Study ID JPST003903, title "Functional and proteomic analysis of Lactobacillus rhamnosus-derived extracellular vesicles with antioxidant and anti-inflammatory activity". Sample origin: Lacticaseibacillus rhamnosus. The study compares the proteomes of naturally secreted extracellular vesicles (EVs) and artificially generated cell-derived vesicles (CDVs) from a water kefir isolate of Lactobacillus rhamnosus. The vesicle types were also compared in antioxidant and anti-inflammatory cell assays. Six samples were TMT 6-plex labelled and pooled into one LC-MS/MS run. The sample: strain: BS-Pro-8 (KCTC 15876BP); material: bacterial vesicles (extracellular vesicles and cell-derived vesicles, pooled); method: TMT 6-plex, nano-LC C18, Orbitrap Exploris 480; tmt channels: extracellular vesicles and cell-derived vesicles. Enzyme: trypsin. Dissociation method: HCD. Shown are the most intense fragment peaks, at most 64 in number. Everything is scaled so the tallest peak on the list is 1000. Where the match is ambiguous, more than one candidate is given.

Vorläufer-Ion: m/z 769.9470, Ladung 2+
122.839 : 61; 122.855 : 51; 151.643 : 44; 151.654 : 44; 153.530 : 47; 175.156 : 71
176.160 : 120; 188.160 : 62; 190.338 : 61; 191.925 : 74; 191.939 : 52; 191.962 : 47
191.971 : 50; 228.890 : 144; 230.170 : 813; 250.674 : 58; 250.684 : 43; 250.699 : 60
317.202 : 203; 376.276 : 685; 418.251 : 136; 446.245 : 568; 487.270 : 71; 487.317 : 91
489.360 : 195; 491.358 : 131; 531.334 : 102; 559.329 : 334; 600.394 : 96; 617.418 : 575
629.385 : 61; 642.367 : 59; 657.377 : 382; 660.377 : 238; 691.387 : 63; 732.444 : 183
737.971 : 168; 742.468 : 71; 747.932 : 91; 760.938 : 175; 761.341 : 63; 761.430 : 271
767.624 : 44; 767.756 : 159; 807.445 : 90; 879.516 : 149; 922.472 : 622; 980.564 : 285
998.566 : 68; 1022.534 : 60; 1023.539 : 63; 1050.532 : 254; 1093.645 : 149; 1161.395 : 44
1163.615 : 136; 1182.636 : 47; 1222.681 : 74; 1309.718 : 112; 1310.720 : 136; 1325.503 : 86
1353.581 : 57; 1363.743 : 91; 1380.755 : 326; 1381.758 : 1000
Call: (tmt)-SEITFDQIK(tmt) (prob. 0.99)
Mods: a TMT 6/10/11-plex tag on the N-terminus and a TMT 6/10/11-plex tag on K9
Monoisotopic mass: 1537.8758 Da
Precursor mass error: +2.4 ppm
Intensity explained: 59%
Cleavages seen: 8 of 8
Observed mass: 1537.879 Da
Order not shown by the fragments: none
Matched peaks:
122.839 : 61 [unassigned]; 122.855 : 51 [unassigned]; 151.643 : 44 [unassigned]; 151.654 : 44 [unassigned]; 153.530 : 47 [unassigned]; 175.156 : 71 [unassigned]
176.160 : 120 [unassigned]; 188.160 : 62 [unassigned]; 190.338 : 61 [unassigned]; 191.925 : 74 [unassigned]; 191.939 : 52 [unassigned]; 191.962 : 47 [unassigned]
191.971 : 50 [unassigned]; 228.890 : 144 [unassigned]; 230.170 : 813 [cleaved tag]; 250.674 : 58 [unassigned]; 250.684 : 43 [unassigned]; 250.699 : 60 [unassigned]
317.202 : 203 [b1+]; 376.276 : 685 [y1+]; 418.251 : 136 [a2+]; 446.245 : 568 [b2+]; 487.270 : 71 [unassigned]; 487.317 : 91 [unassigned]
489.360 : 195 [y2+]; 491.358 : 131 [unassigned]; 531.334 : 102 [a3+]; 559.329 : 334 [b3+]; 600.394 : 96 [y3-NH3+]; 617.418 : 575 [y3+]
629.385 : 61 [unassigned]; 642.367 : 59 [b4-H2O+]; 657.377 : 382 [unassigned]; 660.377 : 238 [b4+]; 691.387 : 63 [unassigned]; 732.444 : 183 [y4+]
737.971 : 168 [unassigned]; 742.468 : 71 [unassigned]; 747.932 : 91 [unassigned]; 760.938 : 175 [precursor-H2O++]; 761.341 : 63 [unassigned]; 761.430 : 271 [precursor-NH3++]
767.624 : 44 [unassigned]; 767.756 : 159 [unassigned]; 807.445 : 90 [b5+]; 879.516 : 149 [y5+]; 922.472 : 622 [b6+]; 980.564 : 285 [y6+]
998.566 : 68 [unassigned]; 1022.534 : 60 [a7+]; 1023.539 : 63 [a7+ isotope]; 1050.532 : 254 [b7+]; 1093.645 : 149 [y7+]; 1161.395 : 44 [unassigned]
1163.615 : 136 [b8+]; 1182.636 : 47 [unassigned]; 1222.681 : 74 [y8+]; 1309.718 : 112 [unassigned]; 1310.720 : 136 [unassigned]; 1325.503 : 86 [unassigned]
1353.581 : 57 [unassigned]; 1363.743 : 91 [unassigned]; 1380.755 : 326 [unassigned]; 1381.758 : 1000 [unassigned]